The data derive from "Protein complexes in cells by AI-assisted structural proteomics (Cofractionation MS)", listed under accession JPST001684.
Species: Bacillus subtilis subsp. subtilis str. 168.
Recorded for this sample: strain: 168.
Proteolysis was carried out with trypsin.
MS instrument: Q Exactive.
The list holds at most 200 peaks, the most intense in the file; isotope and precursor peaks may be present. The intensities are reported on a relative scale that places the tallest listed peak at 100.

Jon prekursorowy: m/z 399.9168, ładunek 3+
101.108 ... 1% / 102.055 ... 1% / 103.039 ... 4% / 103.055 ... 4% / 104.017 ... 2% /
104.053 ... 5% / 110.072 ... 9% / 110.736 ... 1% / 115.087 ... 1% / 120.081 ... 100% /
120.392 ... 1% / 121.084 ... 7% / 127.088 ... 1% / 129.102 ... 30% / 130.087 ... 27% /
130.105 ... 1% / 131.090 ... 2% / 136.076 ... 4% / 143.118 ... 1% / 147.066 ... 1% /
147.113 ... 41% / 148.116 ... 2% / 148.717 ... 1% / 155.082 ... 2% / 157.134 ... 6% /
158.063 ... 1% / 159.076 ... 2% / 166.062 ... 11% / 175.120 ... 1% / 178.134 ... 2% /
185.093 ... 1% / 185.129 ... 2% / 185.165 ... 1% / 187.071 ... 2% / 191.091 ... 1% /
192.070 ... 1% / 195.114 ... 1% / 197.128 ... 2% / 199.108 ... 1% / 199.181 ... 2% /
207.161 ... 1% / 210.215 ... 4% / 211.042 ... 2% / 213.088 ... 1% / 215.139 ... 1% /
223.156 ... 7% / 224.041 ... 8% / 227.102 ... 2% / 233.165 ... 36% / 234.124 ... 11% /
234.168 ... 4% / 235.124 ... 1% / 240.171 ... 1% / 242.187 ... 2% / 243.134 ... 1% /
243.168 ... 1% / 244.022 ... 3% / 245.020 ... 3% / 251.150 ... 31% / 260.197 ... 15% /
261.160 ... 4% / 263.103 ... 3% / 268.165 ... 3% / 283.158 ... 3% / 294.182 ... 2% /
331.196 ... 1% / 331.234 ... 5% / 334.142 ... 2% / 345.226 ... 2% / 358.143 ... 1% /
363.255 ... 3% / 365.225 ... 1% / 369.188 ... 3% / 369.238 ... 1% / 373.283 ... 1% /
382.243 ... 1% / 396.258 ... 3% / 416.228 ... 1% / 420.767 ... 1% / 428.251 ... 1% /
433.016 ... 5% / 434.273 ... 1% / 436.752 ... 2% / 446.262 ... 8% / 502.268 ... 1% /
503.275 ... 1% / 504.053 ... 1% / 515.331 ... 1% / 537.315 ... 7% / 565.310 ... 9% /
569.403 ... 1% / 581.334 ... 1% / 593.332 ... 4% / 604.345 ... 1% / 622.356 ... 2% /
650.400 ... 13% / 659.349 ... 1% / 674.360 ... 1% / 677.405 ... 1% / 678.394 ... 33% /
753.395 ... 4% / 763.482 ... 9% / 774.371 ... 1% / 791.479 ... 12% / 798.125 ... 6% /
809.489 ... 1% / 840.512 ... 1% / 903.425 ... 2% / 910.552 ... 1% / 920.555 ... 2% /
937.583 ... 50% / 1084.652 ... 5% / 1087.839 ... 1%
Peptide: LFPDRPVLLK
Certainty: firm, 99%
Mods: none
Formula: C58H96N14O13
Theoretical neutral mass: 1196.7281 Da
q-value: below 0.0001
Species: Bacillus subtilis
Observed mass: 1196.729 Da
Order taken from the database: P6-V7
Peaks accounted for: {"101.108": "imm(K)", "120.081": "imm(F)", "121.084": "imm(F) isotope", "129.102": "y1-H2O", "130.087": "y1-NH3", "130.105": "y1-H2O isotope", "131.090": "y1-NH3 isotope", "147.113": "y1", "148.116": "y1 isotope", "185.093": "internal PD-CO", "197.128": "internal PV", "213.088": "internal PD", "233.165": "a2", "234.168": "a2 isotope", "242.187": "y2-H2O", "243.168": "y2-NH3", "260.197": "y2", "261.160": "b2", "363.255": "y6++", "369.188": "internal PDR", "373.283": "y3", "420.767": "y7++", "565.310": "internal PDRPV", "569.403": "y5", "678.394": "internal PDRPVL", "920.555": "y8-NH3", "937.583": "y8", "1084.652": "y9"}